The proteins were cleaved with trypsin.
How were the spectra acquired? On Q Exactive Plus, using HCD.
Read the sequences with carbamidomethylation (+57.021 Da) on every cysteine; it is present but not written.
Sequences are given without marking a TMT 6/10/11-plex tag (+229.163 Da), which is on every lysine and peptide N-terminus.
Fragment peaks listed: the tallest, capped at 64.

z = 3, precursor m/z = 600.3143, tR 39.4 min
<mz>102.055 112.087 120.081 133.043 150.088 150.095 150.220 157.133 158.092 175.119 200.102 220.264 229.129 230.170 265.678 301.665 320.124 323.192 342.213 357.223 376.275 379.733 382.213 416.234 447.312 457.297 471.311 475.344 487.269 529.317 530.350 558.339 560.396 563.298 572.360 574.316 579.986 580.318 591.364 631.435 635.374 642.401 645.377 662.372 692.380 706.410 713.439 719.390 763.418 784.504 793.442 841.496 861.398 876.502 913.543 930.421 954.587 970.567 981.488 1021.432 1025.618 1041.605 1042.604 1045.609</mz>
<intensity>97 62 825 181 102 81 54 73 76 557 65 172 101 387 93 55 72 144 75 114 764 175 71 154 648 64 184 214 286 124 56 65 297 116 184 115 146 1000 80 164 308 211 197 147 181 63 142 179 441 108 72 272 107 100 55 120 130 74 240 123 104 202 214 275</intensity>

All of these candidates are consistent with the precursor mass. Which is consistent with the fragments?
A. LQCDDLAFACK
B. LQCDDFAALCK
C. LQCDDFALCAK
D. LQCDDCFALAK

The peptide is LQCDDCFALAK (D).

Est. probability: 0.99
Peak annotations: 376.275: y1; 447.312: y2; 560.396: y3; 631.435: y4; 471.311: b2; 861.398: b5; 1021.432: b6; 120.081: imm F; 133.043: imm C(cam); 230.170: intact tag
Probable co-eluting peptide: GELLAQLAR/2 at m/z 600.37, with 175.119: y1; 416.234: b2; 529.317: b3; 642.401: b4; 713.439: b5; 784.504: y7; 841.496: b6; 913.543: y8; 954.587: b7; 1025.618: b8